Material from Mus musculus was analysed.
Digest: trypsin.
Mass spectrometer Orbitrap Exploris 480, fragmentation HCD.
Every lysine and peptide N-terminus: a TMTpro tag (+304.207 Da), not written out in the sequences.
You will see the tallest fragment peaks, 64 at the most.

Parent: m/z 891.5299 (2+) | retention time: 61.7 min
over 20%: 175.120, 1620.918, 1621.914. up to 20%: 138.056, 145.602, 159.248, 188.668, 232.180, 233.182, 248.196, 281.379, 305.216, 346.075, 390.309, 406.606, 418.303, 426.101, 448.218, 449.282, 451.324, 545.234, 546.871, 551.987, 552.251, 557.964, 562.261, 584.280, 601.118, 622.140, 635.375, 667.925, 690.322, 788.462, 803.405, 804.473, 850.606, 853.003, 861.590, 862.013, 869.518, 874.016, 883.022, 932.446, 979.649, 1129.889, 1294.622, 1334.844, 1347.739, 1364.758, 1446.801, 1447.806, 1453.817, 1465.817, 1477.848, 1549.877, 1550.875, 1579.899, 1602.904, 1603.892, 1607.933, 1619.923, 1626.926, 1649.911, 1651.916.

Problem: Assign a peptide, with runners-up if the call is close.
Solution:
1) IKEIQNTGDR	0.99

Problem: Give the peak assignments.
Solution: y1 (175.120); precursor-NH3²⁺ (883.022); b1 (418.303); y7 (803.405); b9 (1607.933); b3 (979.649); y9 (1364.758); y8 (932.446); cleaved tag (305.216); y5-NH3 (545.234); b9²⁺ (804.473); b2 (850.606); b6²⁺ (667.925); y5 (562.261); y4 (448.218); y6 (690.322); y9-NH3 (1347.739); b6 (1334.844); a1 (390.309)

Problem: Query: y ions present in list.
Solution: y1, y4, y5, y6, y7, y8 and y9.

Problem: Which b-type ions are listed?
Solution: b1, b2, b3, b6 and b9.

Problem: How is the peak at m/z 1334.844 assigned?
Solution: Ion: b6. m/z: 1334.844. Corresponds to the first 6 residues (IKEIQN), charge 1+.

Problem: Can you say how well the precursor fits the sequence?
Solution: Error in ppm: +9.0 (calculated m/z 891.5219).